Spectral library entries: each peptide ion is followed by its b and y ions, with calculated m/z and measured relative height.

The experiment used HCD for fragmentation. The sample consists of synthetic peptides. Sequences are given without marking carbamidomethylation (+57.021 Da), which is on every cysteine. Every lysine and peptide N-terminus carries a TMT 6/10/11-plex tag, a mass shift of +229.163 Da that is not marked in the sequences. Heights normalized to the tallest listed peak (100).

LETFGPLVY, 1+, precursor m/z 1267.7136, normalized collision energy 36
182.081   1 [y1]; 281.150   3 [y2]; 343.254   41 [b1]; 472.297   100 [b2]; 491.286   2 [y4]; 573.345   95 [b3]; 720.413   51 [b4]; 777.434   78 [b5]; 874.487   18 [b6]; 987.571   30 [b7]
1086.640   9 [b8]

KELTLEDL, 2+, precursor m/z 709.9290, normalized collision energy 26
132.102   2 [y1]; 247.129   3 [y2]; 465.805   15 [b4^2]; 522.347   19 [b5^2]; 586.868   44 [b6^2]; 644.382   100 [b7^2]; 716.471   2 [b2]; 829.555   2 [b3]; 930.602   2 [b4]; 1043.687   2 [b5]
1172.729   2 [b6]

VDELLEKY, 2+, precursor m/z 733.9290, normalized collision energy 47
329.239   20 [b1]; 444.266   82 [b2]; 539.339   22 [y2]; 573.308   100 [b3]; 643.392   1 [b7^2]; 668.382   15 [y3]; 686.392   50 [b4]; 781.466   10 [y4]; 799.476   19 [b5]; 894.550   3 [y5]
928.519   14 [b6]; 1023.592   4 [y6]; 1138.619   3 [y7]

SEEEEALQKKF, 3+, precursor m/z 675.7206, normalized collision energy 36
317.202   37 [b1]; 440.805   22 [y3^2]; 446.245   56 [b2]; 504.834   41 [y4^2]; 523.344   78 [y2]; 561.376   41 [y5^2]; 575.287   67 [b3]; 596.895   85 [y6^2]; 661.416   44 [y7^2]; 704.330   70 [b4]
725.937   48 [y8^2]; 751.909   56 [b9^2]; 790.458   41 [y9^2]; 833.373   100 [b5]; 854.980   26 [y10^2]; 880.602   30 [y3]; 904.410   93 [b6]; 1008.661   26 [y4]; 1017.494   48 [b7]; 1121.745   15 [y5]
1145.552   30 [b8]; 1192.782   11 [y6]; 1321.824   7 [y7]; 1450.867   4 [y8]

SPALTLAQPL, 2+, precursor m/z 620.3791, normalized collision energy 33
132.102   5 [y1]; 229.155   100 [y2]; 317.202   4 [b1]; 357.213   1 [y3]; 485.292   5 [b3]; 598.376   14 [b4]; 699.424   31 [b5]; 812.508   16 [b6]; 883.545   26 [b7]; 1011.604   34 [b8]

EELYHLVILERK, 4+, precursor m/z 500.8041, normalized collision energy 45
266.692   6 [y2^2]; 331.213   11 [y3^2]; 359.213   27 [b1]; 376.276   21 [y1]; 387.755   2 [y4^2]; 444.297   16 [y5^2]; 451.234   10 [b5^2]; 488.255   100 [b2]; 493.832   18 [y6^2]; 507.777   2 [b6^2]
532.377   2 [y2]; 550.374   21 [y7^2]; 601.339   61 [b3]; 618.903   5 [y8^2]; 661.419   1 [y3]; 700.435   1 [y9^2]; 764.403   37 [b4]; 774.503   3 [y4]; 887.588   4 [y5]; 901.462   2 [b5]
986.656   3 [y6]; 1099.740   2 [y7]

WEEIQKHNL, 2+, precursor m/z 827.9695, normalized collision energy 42
383.204   18 [y3]; 416.250   33 [b1]; 545.292   53 [b2]; 636.871   24 [b6^2]; 674.335   100 [b3]; 705.401   13 [b7^2]; 740.462   21 [y4]; 762.422   11 [b8^2]; 787.419   40 [b4]; 868.520   14 [y5]
915.477   46 [b5]; 981.604   13 [y6]

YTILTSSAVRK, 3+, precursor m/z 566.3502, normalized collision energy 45
266.692   2 [y2^2]; 316.226   2 [y3^2]; 351.745   3 [y4^2]; 376.276   77 [y1]; 393.234   50 [b1]; 395.261   4 [y5^2]; 438.777   5 [y6^2]; 489.301   7 [y7^2]; 494.281   100 [b2]; 532.377   4 [y2]
545.843   7 [y8^2]; 607.365   100 [b3]; 631.445   2 [y3]; 652.909   14 [y10^2]; 661.388   4 [b10^2]; 702.482   3 [y4]; 720.449   47 [b4]; 789.514   5 [y5]; 821.497   15 [b5]; 876.546   16 [y6]
908.529   6 [b6]; 977.594   39 [y7]; 995.561   6 [b7]; 1066.598   4 [b8]; 1090.678   32 [y8]; 1165.667   5 [b9]; 1203.762   11 [y9]; 1304.810   7 [y10]

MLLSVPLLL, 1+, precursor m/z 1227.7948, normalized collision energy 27
361.211   5 [b1]; 455.323   7 [y4]; 474.295   8 [b2]; 554.391   2 [y5]; 587.379   18 [b3]; 674.411   39 [b4]; 773.479   100 [b5]; 870.532   2 [b6]; 983.616   11 [b7]; 1096.700   15 [b8]